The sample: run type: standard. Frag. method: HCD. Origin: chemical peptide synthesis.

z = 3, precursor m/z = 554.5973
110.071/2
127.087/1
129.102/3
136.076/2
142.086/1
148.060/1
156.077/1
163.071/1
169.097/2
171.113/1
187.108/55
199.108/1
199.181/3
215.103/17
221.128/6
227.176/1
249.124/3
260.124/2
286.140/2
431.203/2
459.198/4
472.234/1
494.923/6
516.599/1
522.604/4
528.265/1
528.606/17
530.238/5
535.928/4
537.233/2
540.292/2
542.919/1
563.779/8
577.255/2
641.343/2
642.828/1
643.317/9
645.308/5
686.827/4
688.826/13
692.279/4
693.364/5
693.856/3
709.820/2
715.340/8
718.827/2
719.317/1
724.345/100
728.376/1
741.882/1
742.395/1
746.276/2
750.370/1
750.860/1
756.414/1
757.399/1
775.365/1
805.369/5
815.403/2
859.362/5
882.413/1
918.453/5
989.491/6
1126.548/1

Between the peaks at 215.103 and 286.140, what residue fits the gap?
The gap comes to 71.037. The residue that fits is alanine (A), residue mass 71.037.

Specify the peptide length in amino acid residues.
Residue count: 15.

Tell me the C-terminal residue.
Glycine, G.

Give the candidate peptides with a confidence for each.
DVASYHALLDREESG (0.99)

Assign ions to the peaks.
110.071 (imm H), 136.076 (imm Y), 163.071 (y2), 171.113 (internal VA), 187.108 (a2), 199.181 (internal LL-CO), 215.103 (b2), 227.176 (internal LL), 286.140 (b3), 459.198 (internal ASYH), 563.779 (y10++), 577.255 (y5), 645.308 (y11++), 688.826 (y12++), 692.279 (y6), 715.340 (y13-H2O++), 724.345 (y13++), 805.369 (y7), 918.453 (y8), 989.491 (y9), 1126.548 (y10)

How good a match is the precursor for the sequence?
We calculate m/z 554.5970, so the error is +0.5 ppm.